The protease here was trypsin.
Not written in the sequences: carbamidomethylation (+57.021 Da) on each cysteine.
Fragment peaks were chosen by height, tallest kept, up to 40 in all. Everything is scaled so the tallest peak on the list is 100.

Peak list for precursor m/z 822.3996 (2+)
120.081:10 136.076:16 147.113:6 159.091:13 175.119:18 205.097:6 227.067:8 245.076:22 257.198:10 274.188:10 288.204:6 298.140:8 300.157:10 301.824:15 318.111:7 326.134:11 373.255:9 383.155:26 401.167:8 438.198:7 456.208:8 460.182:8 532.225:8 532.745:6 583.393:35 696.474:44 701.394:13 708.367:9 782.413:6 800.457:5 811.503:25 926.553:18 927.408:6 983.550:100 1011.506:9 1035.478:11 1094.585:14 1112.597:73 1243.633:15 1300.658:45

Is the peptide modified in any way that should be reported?
Yes, it is modified: deamidation on N8.

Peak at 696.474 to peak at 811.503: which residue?
Difference 115.029, in line with aspartate (D) (residue mass 115.027).

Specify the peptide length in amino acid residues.
15 residues long.

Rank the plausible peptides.
1) EDVGMEGN(deam)DLPIVVR: 0.98

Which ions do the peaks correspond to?
- 175.119: y1
- 227.067: b2-18
- 245.076: b2
- 274.188: y2
- 318.111: int GME
- 326.134: b3-18
- 373.255: y3
- 383.155: b4-18
- 401.167: b4
- 583.393: y5
- 696.474: y6
- 811.503: y7
- 983.550: y9
- 1094.585: y10-18
- 1112.597: y10
- 1243.633: y11
- 1300.658: y12

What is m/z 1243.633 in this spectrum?
m/z 1243.633 is due to y11, that is, the last 11 residues (MEGNDLPIVVR), charge 1+.